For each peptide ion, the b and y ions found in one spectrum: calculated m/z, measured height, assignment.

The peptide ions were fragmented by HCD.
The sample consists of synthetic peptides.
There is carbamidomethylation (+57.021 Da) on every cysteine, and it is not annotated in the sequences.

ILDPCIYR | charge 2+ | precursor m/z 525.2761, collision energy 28
```text
175.119; 0.020 = y1+
227.175; 0.190 = b2+
338.182; 0.030 = y2+
342.202; 0.150 = b3+
354.679; 0.260 = y5++
412.192; 0.080 = y6++
451.266; 0.030 = y3+
611.297; 0.060 = y4+
708.350; 1.000 = y5+
823.377; 0.630 = y6+
936.461; 0.190 = y7+
```

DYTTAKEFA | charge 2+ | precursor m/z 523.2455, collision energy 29
```text
237.123; 0.260 = y2+
279.098; 0.670 = b2+
333.676; 0.040 = y6++
380.145; 0.200 = b3+
384.200; 0.060 = y7++
478.722; 0.030 = b8++
494.261; 0.300 = y4+
552.230; 0.050 = b5+
565.298; 0.510 = y5+
666.346; 0.640 = y6+
680.325; 0.030 = b6+
767.393; 1.000 = y7+
809.368; 0.300 = b7+
956.436; 0.090 = b8+
```

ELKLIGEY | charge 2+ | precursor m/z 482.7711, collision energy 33
```text
182.081; 1.000 = y1+
243.134; 0.020 = b2+
368.145; 0.020 = y3+
371.229; 0.030 = b3+
481.229; 0.020 = y4+
484.313; 0.080 = b4+
597.397; 0.040 = b5+
654.419; 0.040 = b6+
722.408; 0.110 = y6+
783.461; 0.050 = b7+
835.492; 0.010 = y7+
```

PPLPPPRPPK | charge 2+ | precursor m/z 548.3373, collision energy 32
```text
147.113; 0.370 = y1+
195.113; 0.360 = b2+
244.166; 0.200 = y2+
308.197; 0.940 = b3+
341.218; 0.150 = y3+
346.216; 0.170 = y6++
394.742; 0.840 = y7++
405.250; 0.140 = b4+
594.372; 0.120 = y5+
691.425; 0.370 = y6+
755.456; 0.030 = b7+
788.478; 1.000 = y7+
901.562; 0.120 = y8+
```